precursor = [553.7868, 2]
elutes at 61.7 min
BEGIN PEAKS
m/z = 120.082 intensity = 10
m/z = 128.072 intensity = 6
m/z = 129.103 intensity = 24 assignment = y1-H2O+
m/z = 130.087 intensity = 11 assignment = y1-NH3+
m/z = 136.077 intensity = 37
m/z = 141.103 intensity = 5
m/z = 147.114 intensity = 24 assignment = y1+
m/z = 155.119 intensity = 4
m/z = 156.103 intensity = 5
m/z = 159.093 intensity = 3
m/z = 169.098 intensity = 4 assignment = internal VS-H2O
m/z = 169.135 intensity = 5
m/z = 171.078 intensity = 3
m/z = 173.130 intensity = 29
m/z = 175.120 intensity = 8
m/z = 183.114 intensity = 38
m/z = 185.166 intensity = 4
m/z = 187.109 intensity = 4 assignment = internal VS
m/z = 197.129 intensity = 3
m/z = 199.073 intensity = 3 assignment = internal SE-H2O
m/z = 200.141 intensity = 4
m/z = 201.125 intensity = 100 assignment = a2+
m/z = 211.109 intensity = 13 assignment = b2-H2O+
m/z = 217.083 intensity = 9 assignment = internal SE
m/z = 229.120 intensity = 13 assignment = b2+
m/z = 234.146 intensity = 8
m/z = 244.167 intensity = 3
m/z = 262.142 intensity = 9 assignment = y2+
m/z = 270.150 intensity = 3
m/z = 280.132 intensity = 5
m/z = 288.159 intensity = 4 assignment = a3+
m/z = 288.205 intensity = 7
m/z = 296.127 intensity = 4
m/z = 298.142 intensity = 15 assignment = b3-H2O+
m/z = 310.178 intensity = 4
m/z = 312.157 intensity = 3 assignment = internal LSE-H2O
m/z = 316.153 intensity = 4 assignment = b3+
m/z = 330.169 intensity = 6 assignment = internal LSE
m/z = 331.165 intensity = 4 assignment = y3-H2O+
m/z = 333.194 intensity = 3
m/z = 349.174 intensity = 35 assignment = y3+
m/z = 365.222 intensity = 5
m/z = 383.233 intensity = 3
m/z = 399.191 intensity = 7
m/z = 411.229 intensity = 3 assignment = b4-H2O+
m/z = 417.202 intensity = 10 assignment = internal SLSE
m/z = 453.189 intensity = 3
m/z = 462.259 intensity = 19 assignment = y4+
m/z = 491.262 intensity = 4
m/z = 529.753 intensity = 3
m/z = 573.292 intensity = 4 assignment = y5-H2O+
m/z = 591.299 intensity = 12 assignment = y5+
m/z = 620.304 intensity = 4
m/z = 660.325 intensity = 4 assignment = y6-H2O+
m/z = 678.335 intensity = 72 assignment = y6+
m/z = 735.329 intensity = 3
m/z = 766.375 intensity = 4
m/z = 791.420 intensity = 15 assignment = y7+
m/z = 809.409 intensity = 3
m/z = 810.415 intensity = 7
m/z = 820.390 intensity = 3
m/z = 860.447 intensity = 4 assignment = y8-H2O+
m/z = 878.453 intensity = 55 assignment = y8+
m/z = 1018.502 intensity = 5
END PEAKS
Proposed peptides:
* EVSLSEISDK | 99%
PTMs: none
Theoretical neutral mass: 1105.5503 Da
Error: +7.9 ppm
Protein: Gelsolin-like domain-containing protein (A0A8R1WEF7)
Residues: 253-262
Neutral mass: 1105.559 Da
Order not fixed by the main ion series: E1-V2

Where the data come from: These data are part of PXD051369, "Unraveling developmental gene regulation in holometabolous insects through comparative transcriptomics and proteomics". The sample under study is from Bombyx mori. Proteolytic enzyme: trypsin. The mass spectrometer used was Orbitrap Exploris 480, with HCD as the fragmentation method.